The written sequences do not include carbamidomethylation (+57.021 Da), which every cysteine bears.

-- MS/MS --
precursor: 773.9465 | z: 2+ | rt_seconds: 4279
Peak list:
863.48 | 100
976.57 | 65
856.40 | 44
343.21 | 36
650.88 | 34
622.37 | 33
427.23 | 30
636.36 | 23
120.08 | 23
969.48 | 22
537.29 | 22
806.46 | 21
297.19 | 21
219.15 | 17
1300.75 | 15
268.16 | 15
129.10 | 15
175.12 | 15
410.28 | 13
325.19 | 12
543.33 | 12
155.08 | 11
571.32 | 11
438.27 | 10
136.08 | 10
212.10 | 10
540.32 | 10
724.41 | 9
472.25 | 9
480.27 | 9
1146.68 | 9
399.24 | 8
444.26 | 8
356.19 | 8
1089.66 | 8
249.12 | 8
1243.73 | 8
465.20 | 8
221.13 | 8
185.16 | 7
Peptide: VFGPGLLGGIVGHPAR
Reliability: 99%
Mods: none
Chemical formula: C72H115N21O17
Monoisotopic mass: 1545.8780 Da
Precursor mass error: +0.3 ppm
Explained intensity: 70%
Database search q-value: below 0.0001
Neutral mass: 1545.878 Da
Ion assignments: {"120.08": "immonium F", "155.08": "GP internal", "175.12": "y1+", "212.10": "GPG internal", "219.15": "a2+", "268.16": "PGL internal", "325.19": "GPGL internal", "343.21": "y3+", "438.27": "PGLLG internal", "480.27": "y4+", "537.29": "y5+", "543.33": "a6+", "571.32": "b6+", "622.37": "y13++", "636.36": "y6+", "650.88": "y14++", "724.41": "y15++", "806.46": "y8+", "863.48": "y9+", "976.57": "y10+", "1089.66": "y11+", "1146.68": "y12+", "1243.73": "y13+", "1300.75": "y14+"}

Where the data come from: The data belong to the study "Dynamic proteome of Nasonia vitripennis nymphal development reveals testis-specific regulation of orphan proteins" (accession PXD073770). Organism(s): Nasonia vitripennis. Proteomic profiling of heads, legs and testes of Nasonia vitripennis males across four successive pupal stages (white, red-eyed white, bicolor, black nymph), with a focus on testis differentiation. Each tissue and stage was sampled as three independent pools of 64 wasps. Enzyme: trypsin. The spectra were recorded on Q Exactive HF.